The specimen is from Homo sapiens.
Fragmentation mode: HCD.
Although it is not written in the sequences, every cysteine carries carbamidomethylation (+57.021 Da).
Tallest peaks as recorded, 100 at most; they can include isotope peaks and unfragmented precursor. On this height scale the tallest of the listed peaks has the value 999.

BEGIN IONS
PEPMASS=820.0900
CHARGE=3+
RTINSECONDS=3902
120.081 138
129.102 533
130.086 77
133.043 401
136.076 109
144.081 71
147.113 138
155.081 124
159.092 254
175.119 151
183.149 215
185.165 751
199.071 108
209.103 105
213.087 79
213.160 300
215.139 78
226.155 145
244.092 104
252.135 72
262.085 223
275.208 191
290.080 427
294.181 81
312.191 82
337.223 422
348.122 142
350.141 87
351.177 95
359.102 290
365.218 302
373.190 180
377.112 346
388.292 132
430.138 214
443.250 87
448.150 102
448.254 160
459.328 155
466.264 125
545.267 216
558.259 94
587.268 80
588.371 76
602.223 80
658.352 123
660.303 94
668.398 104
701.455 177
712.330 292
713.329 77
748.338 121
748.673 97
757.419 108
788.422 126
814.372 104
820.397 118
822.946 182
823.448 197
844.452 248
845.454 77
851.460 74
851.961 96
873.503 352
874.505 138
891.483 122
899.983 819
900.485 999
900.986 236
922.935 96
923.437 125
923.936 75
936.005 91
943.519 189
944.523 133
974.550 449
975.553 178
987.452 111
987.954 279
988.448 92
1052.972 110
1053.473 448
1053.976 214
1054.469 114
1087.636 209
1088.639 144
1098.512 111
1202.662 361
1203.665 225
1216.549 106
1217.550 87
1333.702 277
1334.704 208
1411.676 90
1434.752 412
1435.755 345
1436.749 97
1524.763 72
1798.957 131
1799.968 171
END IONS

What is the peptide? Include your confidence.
{"LVCESAPGPITMDLTGDLEALKK": "confident, 99%"}

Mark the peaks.
y1-H2O 129.102; y1-NH3 130.086; imm C(cam) 133.043; y1 147.113; a2 185.165; b2 213.160; int. PGP 252.135; y2 275.208; int. PIT-H2O 294.181; int. PIT 312.191; int. TMD 348.122; int. CES-H2O 359.102; int. PGPI 365.218; b3 373.190; int. CES 377.112; y3 388.292; int. CESA 448.150; y4 459.328; int. PGPIT 466.264; int. PITMD 558.259; y5 588.371; y12-H2O²⁺ 658.352; b6 660.303; y6 701.455; b8 814.372; y15²⁺ 822.946; y15²⁺ isotope 823.448; y16²⁺ 851.460; y16²⁺ isotope 851.961; y8 873.503; y8 isotope 874.505; y17²⁺ 899.983; y17²⁺ isotope 900.485; y17²⁺ 2nd isotope 900.986; y9 974.550; y9 isotope 975.553; y10 1087.636; y10 isotope 1088.639; y11 1202.662; y11 isotope 1203.665; y12 1333.702; y12 isotope 1334.704; y13 1434.752; y13 isotope 1435.755; y13 2nd isotope 1436.749; y17 1798.957; y17 isotope 1799.968
Probable second peptide in the scan: MGLKDTPTQEDWLVSVLPEGSR/3 at m/z 820.08, with y1 175.119; y5 545.267; y7 757.419; y8 844.452; y9 943.519; b11 1216.549